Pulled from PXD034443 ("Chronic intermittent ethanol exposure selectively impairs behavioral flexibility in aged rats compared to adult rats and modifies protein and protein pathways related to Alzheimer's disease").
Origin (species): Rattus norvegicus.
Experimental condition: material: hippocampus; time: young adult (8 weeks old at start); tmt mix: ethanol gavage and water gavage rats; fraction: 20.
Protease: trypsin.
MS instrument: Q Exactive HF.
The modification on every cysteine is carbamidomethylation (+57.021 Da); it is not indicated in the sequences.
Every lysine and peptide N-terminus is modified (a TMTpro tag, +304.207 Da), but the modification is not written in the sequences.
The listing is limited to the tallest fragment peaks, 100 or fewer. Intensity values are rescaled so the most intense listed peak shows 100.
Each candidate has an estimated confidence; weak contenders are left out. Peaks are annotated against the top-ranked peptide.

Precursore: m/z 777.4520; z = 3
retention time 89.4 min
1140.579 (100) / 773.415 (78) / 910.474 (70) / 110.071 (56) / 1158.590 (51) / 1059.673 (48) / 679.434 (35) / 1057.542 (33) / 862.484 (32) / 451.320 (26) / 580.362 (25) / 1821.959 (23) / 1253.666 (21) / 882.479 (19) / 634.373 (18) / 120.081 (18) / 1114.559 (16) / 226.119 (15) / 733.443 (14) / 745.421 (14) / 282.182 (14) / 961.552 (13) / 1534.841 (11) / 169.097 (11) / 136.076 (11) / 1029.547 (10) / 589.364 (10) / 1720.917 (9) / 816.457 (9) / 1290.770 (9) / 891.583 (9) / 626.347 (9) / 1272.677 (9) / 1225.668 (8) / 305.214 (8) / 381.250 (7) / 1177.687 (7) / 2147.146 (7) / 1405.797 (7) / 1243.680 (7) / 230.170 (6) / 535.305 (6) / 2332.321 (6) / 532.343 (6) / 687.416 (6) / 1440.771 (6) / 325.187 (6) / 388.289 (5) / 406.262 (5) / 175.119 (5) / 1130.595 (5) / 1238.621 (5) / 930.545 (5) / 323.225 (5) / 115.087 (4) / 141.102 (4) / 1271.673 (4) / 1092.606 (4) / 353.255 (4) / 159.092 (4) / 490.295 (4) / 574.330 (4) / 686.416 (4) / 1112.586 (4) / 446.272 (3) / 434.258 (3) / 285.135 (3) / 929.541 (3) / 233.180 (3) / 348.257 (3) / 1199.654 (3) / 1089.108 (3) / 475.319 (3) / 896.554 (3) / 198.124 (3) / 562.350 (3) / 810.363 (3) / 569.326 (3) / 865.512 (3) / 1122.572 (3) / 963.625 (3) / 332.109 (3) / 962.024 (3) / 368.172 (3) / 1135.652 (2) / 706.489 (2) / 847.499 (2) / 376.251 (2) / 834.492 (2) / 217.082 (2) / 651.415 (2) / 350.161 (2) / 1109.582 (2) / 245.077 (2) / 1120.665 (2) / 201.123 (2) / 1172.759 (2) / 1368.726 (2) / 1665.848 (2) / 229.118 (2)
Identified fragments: 451.320 (y1 +K) | 580.362 (y2 +E) | 679.434 (y3 +V) | 891.583 (y5 +LV) | 1059.673 (y7 +PA) | 1172.759 (y8 +I) | 406.262 (b1 +T) | 569.326 (b2 +Y) | 626.347 (b3 +G) | 773.415 (b4 +F) | 910.474 (b5 +H) | 1057.542 (b6 +F) | 1158.590 (b7 +T) | 1271.673 (b8 +I) | 1368.726 (b9 +P) | 562.350 (y2-H2O) | 1140.579 (b7-H2O) | 1253.666 (b8-H2O) | 1534.841 (b11-H2O) | 745.421 (a4) | 882.479 (a5) | 1029.547 (a6) | 1130.595 (a7) | 1243.680 (a8) | 141.102 (PA-CO internal) | 169.097 (PA internal) | 201.123 (VE-CO internal) | 229.118 (VE internal) | 282.182 (IPA internal) | 285.135 (FH internal) | 381.250 (PALV internal) | 110.071 (immonium H) | 120.081 (immonium F) | 136.076 (immonium Y) | 305.214 (whole tag)
Candidate sequences:
#1 TYGFHFTIPALVVEK [99%]
PTMs: only the fixed ones; Formula: C100[13C]14H174N20[15N]4O27; Theoretical neutral mass: 2329.3331 Da; Error: +0.4 ppm; Backbone bonds with an ion: 13 of 14; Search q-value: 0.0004; Order not shown by the fragments: L11-V12
Likely interfering peptide: ETVVEVPQVTWEDIGGLEDVKR, 4+, precursor 777.43. Ions: 175.119 (y1) | 535.305 (b2) | 634.373 (b3) | 706.489 (y3) | 733.443 (b4) | 862.484 (b5) | 961.552 (b6) | 1120.665 (y7) | 1177.687 (y8) | 1290.770 (y9) | 1405.797 (y10) | 1720.917 (y12) | 1821.959 (y13)